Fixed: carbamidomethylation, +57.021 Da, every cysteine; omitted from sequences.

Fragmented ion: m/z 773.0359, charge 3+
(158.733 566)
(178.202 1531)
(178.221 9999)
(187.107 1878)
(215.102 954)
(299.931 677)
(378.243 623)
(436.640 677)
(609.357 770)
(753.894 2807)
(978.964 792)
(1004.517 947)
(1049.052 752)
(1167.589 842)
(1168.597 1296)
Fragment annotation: 1004.517: y8, 1167.589: y9, 753.894: y11++, 215.102: b2, 187.107: a2
Sequence: DVFYDGNPK(gg)YEQCTVVLR
Confidence: 0.60
Not ruled out: none close

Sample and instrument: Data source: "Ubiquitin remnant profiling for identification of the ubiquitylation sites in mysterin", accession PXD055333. The sample material stems from Homo sapiens. Conditions of this sample: strain: HEK293T; material: cells; genotype: mysterin wild type overexpression; extract: K-ε-GG ubiquitin remnant peptide enrichment. Proteins were cut into peptides with trypsin. MS2 spectra: HCD, acquired on Orbitrap Fusion Lumos.